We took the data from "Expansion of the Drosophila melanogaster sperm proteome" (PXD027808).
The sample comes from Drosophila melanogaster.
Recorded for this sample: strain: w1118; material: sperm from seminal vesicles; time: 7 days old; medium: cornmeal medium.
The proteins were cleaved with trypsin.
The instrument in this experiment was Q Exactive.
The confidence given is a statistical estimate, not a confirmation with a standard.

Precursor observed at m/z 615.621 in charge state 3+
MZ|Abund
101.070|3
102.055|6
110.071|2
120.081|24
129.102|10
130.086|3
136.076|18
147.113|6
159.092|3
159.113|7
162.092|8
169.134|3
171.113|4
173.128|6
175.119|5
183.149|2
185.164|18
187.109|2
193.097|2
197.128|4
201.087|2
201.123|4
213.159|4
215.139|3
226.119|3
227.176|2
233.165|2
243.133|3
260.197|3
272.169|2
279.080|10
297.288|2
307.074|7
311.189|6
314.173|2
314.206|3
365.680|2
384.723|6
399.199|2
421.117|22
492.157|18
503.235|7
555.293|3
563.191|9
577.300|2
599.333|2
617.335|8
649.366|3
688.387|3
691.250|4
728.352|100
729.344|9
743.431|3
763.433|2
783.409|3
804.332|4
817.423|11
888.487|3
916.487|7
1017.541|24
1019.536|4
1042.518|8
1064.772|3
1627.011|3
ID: C[Pyro-carbamidomethyl]YNAAQLEALPQC[Carbamidomethyl]APR
Confidence: moderate
Labelled peaks: 101.070 is imm. Q | 102.055 is imm. E | 136.076 is imm. Y | 175.119 is y1 | 201.087 is int(EA) | 215.139 is int(LE-CO) | 226.119 is int(PQ) | 243.133 is int(LE) | 272.169 is y2 | 279.080 is a2 | 307.074 is b2 | 314.173 is int(LEA) | 421.117 is b3 | 492.157 is b4 | 503.235 is y4 | 563.191 is b5 | 691.250 is b6 | 728.352 is y6 | 804.332 is b7